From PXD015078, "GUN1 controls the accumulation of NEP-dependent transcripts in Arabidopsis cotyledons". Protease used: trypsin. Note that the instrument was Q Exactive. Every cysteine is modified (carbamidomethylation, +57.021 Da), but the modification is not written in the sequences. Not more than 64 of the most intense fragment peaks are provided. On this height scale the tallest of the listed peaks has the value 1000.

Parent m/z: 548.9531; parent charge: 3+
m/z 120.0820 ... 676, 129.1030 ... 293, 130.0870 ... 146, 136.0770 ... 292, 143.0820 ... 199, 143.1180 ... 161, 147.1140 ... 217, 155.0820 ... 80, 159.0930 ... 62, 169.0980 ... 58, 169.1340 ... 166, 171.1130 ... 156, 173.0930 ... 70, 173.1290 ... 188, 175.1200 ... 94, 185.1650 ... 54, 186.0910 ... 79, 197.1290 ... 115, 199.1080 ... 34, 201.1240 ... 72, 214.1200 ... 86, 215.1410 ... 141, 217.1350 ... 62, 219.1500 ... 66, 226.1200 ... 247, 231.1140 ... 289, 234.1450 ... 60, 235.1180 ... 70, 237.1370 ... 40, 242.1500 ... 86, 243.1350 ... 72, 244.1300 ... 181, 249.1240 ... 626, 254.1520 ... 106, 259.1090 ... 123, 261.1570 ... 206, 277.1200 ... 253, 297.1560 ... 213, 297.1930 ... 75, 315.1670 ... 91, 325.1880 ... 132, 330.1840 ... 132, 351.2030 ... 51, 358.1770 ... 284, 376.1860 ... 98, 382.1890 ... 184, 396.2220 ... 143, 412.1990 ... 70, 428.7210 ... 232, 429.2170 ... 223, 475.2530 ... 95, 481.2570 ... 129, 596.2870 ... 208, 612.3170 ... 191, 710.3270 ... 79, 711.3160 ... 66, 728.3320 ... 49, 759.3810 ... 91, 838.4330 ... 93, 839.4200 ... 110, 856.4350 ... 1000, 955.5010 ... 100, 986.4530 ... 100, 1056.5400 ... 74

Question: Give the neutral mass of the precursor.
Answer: 1643.837 Da, where the mass equals 3 times (m/z − 1.00728).

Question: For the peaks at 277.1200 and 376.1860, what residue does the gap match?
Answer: The spacing of 99.0660 matches valine (V), whose residue mass is 99.0684.

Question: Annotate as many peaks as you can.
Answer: {"120.08": "imm. F", "129.10": "y1-H2O", "130.09": "y1-NH3", "143.08": "AA internal", "143.12": "VA-CO internal", "147.11": "y1", "155.08": "AT-H2O internal", "169.13": "VP-CO internal", "171.11": "VA internal", "173.09": "AT internal", "173.13": "TV-CO internal", "197.13": "VP internal", "201.12": "TV internal", "214.12": "AAA internal", "237.14": "HV internal", "242.15": "VAA internal", "244.13": "y2-NH3", "249.12": "a2", "259.11": "b2-H2O", "261.16": "y2", "277.12": "b2", "315.17": "AAAT internal", "358.18": "b3-H2O", "376.19": "b3", "382.19": "PFH internal", "428.72": "y7 2+", "429.22": "b4-H2O", "475.25": "y4", "481.26": "VPFH internal", "596.29": "PFHVD internal", "612.32": "y5", "710.33": "PFHVDN internal", "759.38": "y6", "838.43": "y7-H2O", "856.44": "y7", "955.50": "y8", "1056.54": "y9"}

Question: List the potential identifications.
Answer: {"EFVAAATVPFHVDNK": 0.99}

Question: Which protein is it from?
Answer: Serine carboxypeptidase-like 48 (SCPL48, Q56WF8), residues 443 to 457 (shared; other genes: 3).